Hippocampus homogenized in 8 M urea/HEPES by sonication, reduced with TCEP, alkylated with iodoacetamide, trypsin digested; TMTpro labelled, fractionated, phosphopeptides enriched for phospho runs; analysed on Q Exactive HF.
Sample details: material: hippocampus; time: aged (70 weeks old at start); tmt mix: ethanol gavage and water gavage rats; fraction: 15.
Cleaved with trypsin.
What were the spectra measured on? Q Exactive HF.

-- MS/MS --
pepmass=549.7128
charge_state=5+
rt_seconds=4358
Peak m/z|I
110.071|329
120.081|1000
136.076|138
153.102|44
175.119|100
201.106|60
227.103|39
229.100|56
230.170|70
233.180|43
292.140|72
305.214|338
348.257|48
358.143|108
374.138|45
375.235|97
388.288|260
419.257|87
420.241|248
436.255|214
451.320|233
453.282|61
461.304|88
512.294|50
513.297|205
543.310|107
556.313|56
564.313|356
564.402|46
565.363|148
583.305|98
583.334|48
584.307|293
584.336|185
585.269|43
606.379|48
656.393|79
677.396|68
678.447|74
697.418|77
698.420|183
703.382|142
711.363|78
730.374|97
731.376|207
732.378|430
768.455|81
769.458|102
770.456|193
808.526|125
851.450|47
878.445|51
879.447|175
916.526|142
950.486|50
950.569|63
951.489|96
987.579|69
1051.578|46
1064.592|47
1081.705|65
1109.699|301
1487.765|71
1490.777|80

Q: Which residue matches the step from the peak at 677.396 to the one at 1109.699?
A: gap=432.303; residue=lysine (K) with a TMTpro tag; residue mass=432.302

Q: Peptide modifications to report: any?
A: Yes, this peptide carries a TMTpro tag on the N-terminus, a TMTpro tag on K4, oxidation on M12 and a TMTpro tag on K15.

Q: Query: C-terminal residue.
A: Lysine, K.

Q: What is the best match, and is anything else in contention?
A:
1. (tmtpro)-MQLK(tmtpro)PMEINPEM(ox)LNK(tmtpro) [fairly confident, 95%]

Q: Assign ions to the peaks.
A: 564.313 b2; 305.214 tag ion; 1109.699 b4; 451.320 y1; 436.255 b1; 565.363 y2; 678.447 y3; 987.579 y6-CH4SO; 677.396 b3; 1081.705 a4; 1051.578 y6

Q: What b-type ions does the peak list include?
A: b1, b2, b3 and b4.

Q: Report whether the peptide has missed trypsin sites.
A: The peptide contains none.

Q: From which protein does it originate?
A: Ubiquitin carboxyl-terminal hydrolase isozyme L1 (Uchl1, Q00981), residues 1 to 15.